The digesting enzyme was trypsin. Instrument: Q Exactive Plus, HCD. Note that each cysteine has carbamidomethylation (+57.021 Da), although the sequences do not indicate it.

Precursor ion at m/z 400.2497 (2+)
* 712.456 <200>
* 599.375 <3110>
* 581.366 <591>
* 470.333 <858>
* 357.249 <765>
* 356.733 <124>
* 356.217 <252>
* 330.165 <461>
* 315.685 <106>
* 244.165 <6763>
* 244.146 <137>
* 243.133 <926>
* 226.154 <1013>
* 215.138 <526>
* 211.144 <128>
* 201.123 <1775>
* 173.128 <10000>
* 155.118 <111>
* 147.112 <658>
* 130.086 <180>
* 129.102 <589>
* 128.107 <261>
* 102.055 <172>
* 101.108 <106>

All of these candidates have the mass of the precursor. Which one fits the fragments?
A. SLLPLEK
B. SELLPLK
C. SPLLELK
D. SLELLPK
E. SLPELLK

Selected: D, SLELLPK. Totals of matched b and y ions: 5 for A, 6 for B, 3 for C, 9 for D and 5 for E.

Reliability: 0.99
Matched peaks:
immonium K 101.108
immonium E 102.055
y(1)-18 129.102
y(1)-17 130.086
y(1) 147.112
a(2) 173.128
b(2) 201.123
internal LP 211.144
internal LE-28 215.138
y(2)-18 226.154
internal LE 243.133
y(2) 244.165
b(3) 330.165
internal LEL 356.217
y(6)^2 356.733
y(3) 357.249
y(4) 470.333
y(5)-18 581.366
y(5) 599.375
y(6) 712.456